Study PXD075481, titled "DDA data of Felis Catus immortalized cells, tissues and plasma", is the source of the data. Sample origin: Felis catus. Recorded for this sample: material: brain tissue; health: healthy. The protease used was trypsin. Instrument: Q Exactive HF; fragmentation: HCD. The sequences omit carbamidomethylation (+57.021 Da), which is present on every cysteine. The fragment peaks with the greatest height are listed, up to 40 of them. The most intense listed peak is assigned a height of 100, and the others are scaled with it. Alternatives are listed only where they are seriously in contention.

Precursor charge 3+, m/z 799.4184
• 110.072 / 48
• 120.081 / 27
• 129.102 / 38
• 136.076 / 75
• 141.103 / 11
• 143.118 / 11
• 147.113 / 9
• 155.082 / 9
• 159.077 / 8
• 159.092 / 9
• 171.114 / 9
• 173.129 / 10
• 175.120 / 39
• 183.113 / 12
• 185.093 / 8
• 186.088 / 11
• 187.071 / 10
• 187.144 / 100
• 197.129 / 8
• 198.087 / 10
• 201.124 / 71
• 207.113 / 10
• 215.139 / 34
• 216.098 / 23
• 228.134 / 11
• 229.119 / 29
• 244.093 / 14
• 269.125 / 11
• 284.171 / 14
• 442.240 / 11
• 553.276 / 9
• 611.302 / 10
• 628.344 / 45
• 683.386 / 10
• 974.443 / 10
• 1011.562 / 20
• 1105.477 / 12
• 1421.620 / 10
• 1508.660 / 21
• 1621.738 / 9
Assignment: TLTGGEGQVSVENISQLLQSAHK
Posterior probability: 0.90
Other candidates: none
Modified residues: none
Precursor error: -0.4 ppm
Intensity explained: 41%
Bonds covered: 6 of 22
Source protein: Anamorsin (CIAPIN1, A0ABI7VW82)
Species: Felis catus
Neutral mass: 2395.233 Da
Order not fixed by the main ion series: T1-L2, T3-I14, S15-L17, L18-Q19, S20-A21
Assignments: 110.072 (immonium H), 129.102 (y1-H2O), 147.113 (y1), 187.144 (a2), 197.129 (b2-H2O), 198.087 (internal-TGG-H2O), 215.139 (b2), 216.098 (internal-TGG), 244.093 (internal-GGE), 284.171 (y2), 442.240 (y4), 553.276 (y5-NH3), 683.386 (y6), 1011.562 (y9)